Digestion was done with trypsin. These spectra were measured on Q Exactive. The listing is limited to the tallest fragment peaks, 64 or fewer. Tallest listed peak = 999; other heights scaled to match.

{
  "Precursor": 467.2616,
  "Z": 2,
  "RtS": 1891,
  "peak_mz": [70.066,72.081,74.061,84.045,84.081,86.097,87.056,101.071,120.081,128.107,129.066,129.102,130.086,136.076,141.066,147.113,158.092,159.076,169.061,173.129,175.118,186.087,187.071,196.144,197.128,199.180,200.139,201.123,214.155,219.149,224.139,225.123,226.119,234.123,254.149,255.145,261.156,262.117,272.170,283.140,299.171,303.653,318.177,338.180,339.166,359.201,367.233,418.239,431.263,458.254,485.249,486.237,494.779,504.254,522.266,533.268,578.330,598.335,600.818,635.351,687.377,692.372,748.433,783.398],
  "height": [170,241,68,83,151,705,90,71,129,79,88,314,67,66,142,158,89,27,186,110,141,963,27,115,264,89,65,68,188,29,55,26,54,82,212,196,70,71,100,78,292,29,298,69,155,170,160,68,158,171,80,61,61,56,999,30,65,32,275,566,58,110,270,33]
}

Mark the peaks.
y1 = 175.118 | y2 = 272.170 | y3 = 359.201 | y4 = 522.266 | y5 = 635.351 | y5++ = 318.177 | y6 = 748.433 | b2 = 186.087 | b3 = 299.171 | y2-NH3 = 255.145 | y4-H2O = 504.254 | b2-NH3 = 169.061 | a2 = 158.092 | precursor-H2O++ = 458.254 | immonium P = 70.066 | immonium L/I = 86.097 | immonium N = 87.056 | immonium Y = 136.076

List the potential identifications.
ANLLYSPR - very high

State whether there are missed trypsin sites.
No site was missed.

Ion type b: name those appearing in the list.
b2 and b3.

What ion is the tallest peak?
m/z 522.266, ion y4, the last 4 residues (YSPR), charge 1+.

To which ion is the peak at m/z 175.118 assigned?
m/z 175.118 corresponds to y1, i.e. the last residue (R), charge 1+.